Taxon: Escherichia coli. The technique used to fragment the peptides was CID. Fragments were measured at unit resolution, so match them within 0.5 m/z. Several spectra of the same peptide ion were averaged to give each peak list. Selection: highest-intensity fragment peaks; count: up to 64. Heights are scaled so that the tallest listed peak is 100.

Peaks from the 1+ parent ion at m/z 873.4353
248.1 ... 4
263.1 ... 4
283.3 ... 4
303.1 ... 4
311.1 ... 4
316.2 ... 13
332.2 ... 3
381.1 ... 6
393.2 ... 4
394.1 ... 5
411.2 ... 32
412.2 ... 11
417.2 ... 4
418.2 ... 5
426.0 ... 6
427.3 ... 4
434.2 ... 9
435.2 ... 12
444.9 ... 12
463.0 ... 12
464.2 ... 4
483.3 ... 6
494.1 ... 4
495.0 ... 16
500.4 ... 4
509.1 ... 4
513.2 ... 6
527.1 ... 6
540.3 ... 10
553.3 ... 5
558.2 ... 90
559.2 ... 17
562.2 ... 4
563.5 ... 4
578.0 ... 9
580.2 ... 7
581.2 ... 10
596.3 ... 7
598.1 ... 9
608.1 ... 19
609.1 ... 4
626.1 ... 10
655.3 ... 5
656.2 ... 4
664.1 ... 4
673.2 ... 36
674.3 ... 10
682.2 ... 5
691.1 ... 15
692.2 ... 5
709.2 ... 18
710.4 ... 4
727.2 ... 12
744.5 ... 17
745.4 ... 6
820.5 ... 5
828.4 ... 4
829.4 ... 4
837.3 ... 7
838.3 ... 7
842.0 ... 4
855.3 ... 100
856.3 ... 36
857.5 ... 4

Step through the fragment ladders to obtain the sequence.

Charge 1+ and m/z 873.4353 put the neutral mass of the precursor at 872.428 Da.

y fragments, read from the C-terminus, starting with one water and one proton (19.018):
y(n) 411.2: +392.2 = a gap, left open
y(n) 558.2: +147.0 = F
y(n) 673.2: +115.0 = D
Remaining mass between the last y ion and MH+: 200.2 = a gap that could be A + E, or C + P, or L/I + S, or T + V

The b ions, taken from the N-terminus, build up from a proton (1.007):
b(n) 316.2: +315.2 = a gap that could be E + W
b(n) 463.0: +146.8 = F
b(n) 626.1: +163.1 = Y
b(n) 727.2: +101.1 = T
From the final b ion to the whole peptide (MH+ minus water): 128.2 = K/Q

Combined: {200.2}DFYT(K/Q). These steps give only the mass of each gap.

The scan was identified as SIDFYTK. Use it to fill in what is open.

200.2 = SI (calculated 200.116)
The whole peptide comes to 872.428 Da, against 872.428 measured.

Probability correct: 0.99
Fragment matches:
  411.2 y3
  558.2 y4
  673.2 y5
  316.2 b3
  463.0 b4
  626.1 b5
  727.2 b6
  540.3 y4-H2O
  608.1 b5-H2O
  709.2 b6-H2O
  435.2 a4
  598.1 a5
  855.3 precursor-H2O
  412.2 y3 iso1
  559.2 y4 iso1
  609.1 b5-H2O iso1
  674.3 y5 iso1